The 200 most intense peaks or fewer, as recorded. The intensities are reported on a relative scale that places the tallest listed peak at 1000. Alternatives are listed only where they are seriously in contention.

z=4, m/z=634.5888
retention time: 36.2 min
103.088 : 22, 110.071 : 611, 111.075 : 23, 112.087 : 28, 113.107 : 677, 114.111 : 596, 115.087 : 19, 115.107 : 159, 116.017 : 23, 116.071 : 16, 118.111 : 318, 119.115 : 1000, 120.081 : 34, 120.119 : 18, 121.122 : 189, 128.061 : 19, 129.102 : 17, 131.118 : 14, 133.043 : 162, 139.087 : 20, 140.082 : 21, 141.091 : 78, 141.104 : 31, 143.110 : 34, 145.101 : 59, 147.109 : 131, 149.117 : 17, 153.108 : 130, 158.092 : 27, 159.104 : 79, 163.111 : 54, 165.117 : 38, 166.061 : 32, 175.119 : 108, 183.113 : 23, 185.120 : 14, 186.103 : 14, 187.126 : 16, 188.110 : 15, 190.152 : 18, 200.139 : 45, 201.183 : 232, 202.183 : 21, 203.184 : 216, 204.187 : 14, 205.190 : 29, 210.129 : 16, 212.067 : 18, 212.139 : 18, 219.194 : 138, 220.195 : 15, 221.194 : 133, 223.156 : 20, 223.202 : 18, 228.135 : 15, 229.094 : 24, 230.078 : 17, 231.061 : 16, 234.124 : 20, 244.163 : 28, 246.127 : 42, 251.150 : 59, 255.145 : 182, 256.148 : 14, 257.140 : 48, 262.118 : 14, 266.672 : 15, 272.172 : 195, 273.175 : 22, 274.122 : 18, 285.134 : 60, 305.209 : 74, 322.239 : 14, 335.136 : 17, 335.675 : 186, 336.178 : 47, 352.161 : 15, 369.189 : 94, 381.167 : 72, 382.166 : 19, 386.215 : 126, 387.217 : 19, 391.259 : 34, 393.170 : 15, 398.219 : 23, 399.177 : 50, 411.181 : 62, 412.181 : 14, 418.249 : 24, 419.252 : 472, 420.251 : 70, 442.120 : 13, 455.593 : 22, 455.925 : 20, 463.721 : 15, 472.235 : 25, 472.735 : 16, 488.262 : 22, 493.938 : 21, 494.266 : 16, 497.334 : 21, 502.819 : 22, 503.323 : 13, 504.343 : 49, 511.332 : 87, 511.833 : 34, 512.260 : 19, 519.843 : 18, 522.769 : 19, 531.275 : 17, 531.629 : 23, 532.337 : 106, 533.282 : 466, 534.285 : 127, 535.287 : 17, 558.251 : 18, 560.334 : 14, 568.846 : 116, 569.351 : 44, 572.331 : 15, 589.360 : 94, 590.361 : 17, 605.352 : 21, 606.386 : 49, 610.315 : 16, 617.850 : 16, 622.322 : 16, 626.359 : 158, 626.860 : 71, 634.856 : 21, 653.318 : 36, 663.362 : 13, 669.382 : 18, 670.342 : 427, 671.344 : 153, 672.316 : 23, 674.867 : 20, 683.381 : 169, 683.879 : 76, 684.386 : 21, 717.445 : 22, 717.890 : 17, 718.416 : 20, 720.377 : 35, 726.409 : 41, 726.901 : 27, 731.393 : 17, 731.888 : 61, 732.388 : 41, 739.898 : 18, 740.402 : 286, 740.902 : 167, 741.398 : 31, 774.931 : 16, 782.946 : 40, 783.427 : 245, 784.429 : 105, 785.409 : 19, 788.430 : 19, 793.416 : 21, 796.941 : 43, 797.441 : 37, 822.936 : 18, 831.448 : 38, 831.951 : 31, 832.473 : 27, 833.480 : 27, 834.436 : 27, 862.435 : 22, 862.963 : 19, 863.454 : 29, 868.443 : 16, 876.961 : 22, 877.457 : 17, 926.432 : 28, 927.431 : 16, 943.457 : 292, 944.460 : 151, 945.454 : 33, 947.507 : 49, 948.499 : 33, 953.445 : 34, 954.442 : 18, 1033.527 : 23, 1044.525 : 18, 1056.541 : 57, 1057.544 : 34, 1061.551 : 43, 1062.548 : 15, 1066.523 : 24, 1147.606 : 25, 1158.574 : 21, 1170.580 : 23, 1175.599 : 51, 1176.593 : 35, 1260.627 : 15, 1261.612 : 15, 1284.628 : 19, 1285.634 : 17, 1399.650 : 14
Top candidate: (itraq8)-NLGK(itraq8)DDNNLC(cam)LHFNPR
Assignment confidence: 99%
Competing matches: none close
Mods: an iTRAQ 8-plex tag on the N-terminus, an iTRAQ 8-plex tag on K4 and carbamidomethylation on C10 | Elemental formula: C95[13C]14H175N33[15N]2O32S | Calculated monoisotopic mass: 2534.3273 Da | Intensity explained: 74% | Backbone bonds with an ion: 15 of 15 | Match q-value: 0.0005 | Precursor neutral mass: 2534.326 Da | Specificity: one end was not made by the enzyme | Order not fixed by the main ion series: none
Labelled peaks: [(110.07, "imm. H"), (111.08, "imm. H M+1"), (112.09, "imm. R-NH3"), (113.11, "reporter ion"), (114.11, "reporter ion"), (115.11, "reporter ion"), (118.11, "reporter ion"), (119.12, "reporter ion"), (120.12, "reporter ion"), (121.12, "reporter ion"), (133.04, "imm. C(cam)"), (158.09, "y1-NH3"), (175.12, "y1"), (200.14, "NL-CO internal"), (223.16, "LH-CO internal"), (228.14, "NL internal"), (229.09, "NN internal"), (230.08, "DN internal"), (231.06, "DD internal"), (234.12, "FN-CO internal"), (246.13, "LC(cam)-CO internal"), (251.15, "LH internal"), (255.15, "y2-NH3"), (256.15, "y2-NH3 M+1"), (257.14, "HF-CO internal"), (262.12, "FN internal"), (272.17, "y2"), (273.18, "y2 M+1"), (274.12, "LC(cam) internal"), (285.13, "HF internal"), (335.68, "y5²⁺"), (336.18, "y5²⁺ M+1"), (369.19, "y3-NH3"), (386.22, "y3"), (387.22, "y3 M+1"), (391.26, "a1"), (398.22, "LHF internal"), (399.18, "HFN internal"), (411.18, "C(cam)LH internal"), (412.18, "C(cam)LH internal M+1"), (419.25, "b1"), (463.72, "y7-NH3²⁺"), (472.24, "y7²⁺"), (472.74, "y7²⁺ M+1"), (502.82, "b4-NH3²⁺"), (503.32, "b4-NH3²⁺ M+1"), (504.34, "a2"), (511.33, "b4²⁺"), (511.83, "b4²⁺ M+1"), (512.26, "LHFN internal"), (532.34, "b2"), (533.28, "y4"), (534.29, "y4 M+1"), (535.29, "y4 M+2"), (558.25, "C(cam)LHF internal"), (560.33, "b5-NH3²⁺"), (568.85, "b5²⁺"), (569.35, "b5²⁺ M+1"), (572.33, "b3-NH3"), (589.36, "b3"), (590.36, "b3 M+1"), (605.35, "GK(itraq8)D internal"), (617.85, "b6-NH3²⁺"), (626.36, "b6²⁺"), (626.86, "b6²⁺ M+1"), (653.32, "y5-NH3"), (663.36, "K(itraq8)DD internal"), (670.34, "y5"), (671.34, "y5 M+1"), (674.87, "b7-NH3²⁺"), (683.38, "b7²⁺"), (683.88, "b7²⁺ M+1"), (684.39, "b7²⁺ M+2"), (731.39, "b8-H2O²⁺"), (731.89, "b8-NH3²⁺"), (732.39, "b8-NH3²⁺ M+1"), (740.40, "b8²⁺"), (740.90, "b8²⁺ M+1"), (741.40, "b8²⁺ M+2"), (783.43, "y6"), (784.43, "y6 M+1"), (788.43, "b9-NH3²⁺"), (796.94, "b9²⁺"), (797.44, "b9²⁺ M+1"), (868.44, "b10-NH3²⁺"), (876.96, "b10²⁺"), (877.46, "b10²⁺ M+1"), (926.43, "y7-NH3"), (927.43, "y7-NH3 M+1"), (943.46, "y7"), (944.46, "y7 M+1"), (1056.54, "y8"), (1057.54, "y8 M+1"), (1170.58, "y9"), (1284.63, "y10"), (1285.63, "y10 M+1"), (1399.65, "y11")]

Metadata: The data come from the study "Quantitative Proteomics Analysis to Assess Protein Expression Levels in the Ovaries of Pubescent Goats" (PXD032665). Taxon: Capra hircus. The sample: strain: Anhui white goat; material: ovary; itraq mix: prepubertal and pubertal ovaries. Protease: trypsin. Source instrument: Q Exactive HF.